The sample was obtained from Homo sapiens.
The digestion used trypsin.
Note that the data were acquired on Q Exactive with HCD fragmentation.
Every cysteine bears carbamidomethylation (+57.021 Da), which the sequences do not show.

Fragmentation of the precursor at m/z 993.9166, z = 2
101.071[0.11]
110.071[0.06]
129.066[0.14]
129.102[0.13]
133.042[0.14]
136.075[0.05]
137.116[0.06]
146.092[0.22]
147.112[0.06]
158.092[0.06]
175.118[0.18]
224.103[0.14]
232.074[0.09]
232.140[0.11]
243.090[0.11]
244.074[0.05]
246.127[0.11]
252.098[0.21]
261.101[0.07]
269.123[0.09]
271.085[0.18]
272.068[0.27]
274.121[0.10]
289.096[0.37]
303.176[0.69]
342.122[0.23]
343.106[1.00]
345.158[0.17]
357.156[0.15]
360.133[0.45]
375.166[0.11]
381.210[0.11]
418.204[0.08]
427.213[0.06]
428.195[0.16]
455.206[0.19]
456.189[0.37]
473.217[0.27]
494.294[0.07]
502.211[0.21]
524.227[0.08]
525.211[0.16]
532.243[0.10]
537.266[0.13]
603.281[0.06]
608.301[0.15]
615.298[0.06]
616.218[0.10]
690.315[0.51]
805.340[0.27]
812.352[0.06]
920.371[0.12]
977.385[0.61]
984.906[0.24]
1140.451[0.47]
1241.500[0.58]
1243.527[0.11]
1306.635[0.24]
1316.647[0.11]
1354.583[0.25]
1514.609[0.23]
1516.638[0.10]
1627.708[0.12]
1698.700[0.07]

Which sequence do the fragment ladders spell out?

Neutral precursor mass: 1985.819 Da, from m/z 993.9166 at charge 2+.

Beginning at water plus a proton (19.018), read the y ions from the C-terminus:
y1 175.118: +156.100 = R
y2 232.140: +57.022 = G
y3 303.176: +71.036 = A
y4 418.204: +115.028 = D
y5 532.243: +114.039 = N
y6 603.281: +71.038 = A
y7 690.315: +87.034 = S
y8 805.340: +115.025 = D
y9 920.371: +115.031 = D
y10 977.385: +57.014 = G
y11 1140.451: +163.066 = Y
y12 1241.500: +101.049 = T
y13 1354.583: +113.083 = L/I
y14 1514.609: +160.026 = C(+57.02)
y15 1627.708: +113.099 = L/I
Going from the last y ion to the whole peptide (MH+): 359.12 = an unresolved gap

The b ions, taken from the N-terminus, build up from a proton (1.007):
b2 289.096: +288.089 = possibly C(+57.02) + Q (order not shown)
b3 360.133: +71.037 = A
b4 473.217: +113.084 = L/I

Result: [gap 288.089]ALCLTYGDDSANDAGR, incomplete where a mass is shown. Each L may be isoleucine.

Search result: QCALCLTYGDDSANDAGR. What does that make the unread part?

The gap of 288.089 is QC(cam), calculated 288.089.
Peptide mass: 1985.821 Da (calculated).

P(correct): 99%
Peak assignments: 175.118 (y(1)); 232.140 (y(2)); 303.176 (y(3)); 418.204 (y(4)); 532.243 (y(5)); 603.281 (y(6)); 690.315 (y(7)); 805.340 (y(8)); 920.371 (y(9)); 977.385 (y(10)); 1140.451 (y(11)); 1241.500 (y(12)); 1354.583 (y(13)); 1514.609 (y(14)); 1627.708 (y(15)); 289.096 (b(2)); 360.133 (b(3)); 473.217 (b(4)); 158.092 (y(1)-NH3); 271.085 (b(2)-H2O); 272.068 (b(2)-NH3); 342.122 (b(3)-H2O); 343.106 (b(3)-NH3); 455.206 (b(4)-H2O); 456.189 (b(4)-NH3); 616.218 (b(5)-NH3); 101.071 (a(1)); 261.101 (a(2)); 984.906 (p-H2O++); 129.066 (int. AG); 232.074 (int. CA); 246.127 (int. LC-CO); 274.121 (int. LC); 345.158 (int. CAL); 357.156 (int. CLT-H2O); 375.166 (int. CLT); 133.042 (immonium C(cam)); 136.075 (immonium Y)